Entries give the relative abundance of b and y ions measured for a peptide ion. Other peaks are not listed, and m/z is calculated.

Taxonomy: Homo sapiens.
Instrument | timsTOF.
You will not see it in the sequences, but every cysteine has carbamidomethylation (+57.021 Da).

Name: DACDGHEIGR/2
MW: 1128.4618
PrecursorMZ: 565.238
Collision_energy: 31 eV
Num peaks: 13
232.140 21 y2
345.224 26 y3
347.102 27 b3
474.267 74 y4
519.150 12 b5
611.326 21 y5
656.209 14 b6
668.347 29 y6
783.374 100 y7
785.252 22 b7
898.336 46 b8
943.405 22 y8
955.357 15 b9

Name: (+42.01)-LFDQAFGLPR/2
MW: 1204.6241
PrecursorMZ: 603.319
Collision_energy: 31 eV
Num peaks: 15
272.172 24 y2
303.170 26 b2
385.256 20 y3
418.197 34 b3
442.277 46 y4
546.256 15 b4
589.346 47 y5
617.293 26 b5
660.383 100 y6
764.361 21 b6
788.441 26 y7
821.383 35 b7
903.468 54 y8
934.467 18 b8
1050.537 33 y9

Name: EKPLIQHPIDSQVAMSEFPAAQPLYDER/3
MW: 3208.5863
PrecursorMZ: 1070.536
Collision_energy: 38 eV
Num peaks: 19
304.162 42 y2
419.188 54 y3
580.291 53 y10 2+
581.366 60 b5
653.825 100 y11 2+
709.424 42 b6
792.389 20 y6
862.901 88 y15 2+
912.435 72 y16 2+
920.447 47 y7
952.483 54 b17 2+
1026.017 80 b18 2+
1056.620 28 b9
1062.521 29 y9
1145.580 42 b21 2+
1159.574 67 y10
1209.610 45 b22 2+
1306.643 32 y11
1556.843 64 b14

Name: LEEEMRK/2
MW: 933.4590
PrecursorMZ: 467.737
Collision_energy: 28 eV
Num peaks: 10
243.134 12 b2
303.214 5 y2
372.177 5 b3
434.254 17 y3
501.219 7 b4
563.297 32 y4
632.260 3 b5
692.340 100 y5
788.361 4 b6
821.382 43 y6

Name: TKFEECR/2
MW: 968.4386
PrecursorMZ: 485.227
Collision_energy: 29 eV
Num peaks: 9
230.150 3 b2
335.150 10 y2
377.218 10 b3
464.192 6 y3
593.235 18 y4
635.304 6 b5
740.303 100 y5
795.334 6 b6
868.398 8 y6

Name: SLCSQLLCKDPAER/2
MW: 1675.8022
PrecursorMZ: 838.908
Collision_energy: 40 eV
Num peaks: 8
361.154 76 b3
472.251 100 y4
587.278 59 y5
689.329 66 b6
715.373 52 y6
875.404 39 y7
1205.565 61 b10
1316.663 31 y11

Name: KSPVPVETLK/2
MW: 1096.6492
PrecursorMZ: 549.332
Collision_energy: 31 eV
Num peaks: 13
313.187 14 b3
361.245 28 y3
412.255 14 b4
490.287 8 y4
589.356 15 y5
608.377 14 b6
686.408 100 y6
737.419 13 b7
785.477 24 y7
838.467 15 b8
882.529 68 y8
951.551 14 b9
969.562 37 y9

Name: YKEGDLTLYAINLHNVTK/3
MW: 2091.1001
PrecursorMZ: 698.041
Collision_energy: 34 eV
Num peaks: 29
292.166 65 b2
356.211 59 y6 2+
404.198 100 b7 2+
421.208 69 b3
461.272 91 y4
469.775 38 y8 2+
586.825 80 y10 2+
593.257 36 b5
598.331 82 y5
643.367 77 y11 2+
693.891 36 y12 2+
711.415 24 y6
750.433 57 y13 2+
807.388 98 b7
816.425 61 b14 2+
825.458 95 y7
873.446 54 b15 2+
900.978 68 y16 2+
920.472 75 b8
922.981 60 b16 2+
938.542 35 y8
965.026 66 y17 2+
973.505 44 b17 2+
1009.579 57 y9
1083.536 82 b9
1154.573 54 b10
1172.642 41 y10
1285.726 28 y11
1386.774 41 y12

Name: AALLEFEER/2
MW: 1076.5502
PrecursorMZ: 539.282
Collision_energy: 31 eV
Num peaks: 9
256.166 14 b3
304.162 11 y2
433.204 18 y3
580.273 68 y4
709.315 85 y5
774.403 10 b7
822.399 100 y6
935.483 22 y7
1006.520 12 y8

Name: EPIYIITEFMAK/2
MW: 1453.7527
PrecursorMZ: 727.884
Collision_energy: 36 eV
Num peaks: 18
227.103 5 b2
340.187 8 b3
349.190 5 y3
496.259 6 y4
503.250 5 b4
616.334 6 b5
625.301 8 y5
726.349 53 y6
729.418 3 b6
830.466 3 b7
839.433 100 y7
952.517 47 y8
959.508 2 b8
1106.577 2 b9
1115.581 22 y9
1228.665 5 y10
1237.617 3 b10
1325.717 2 y11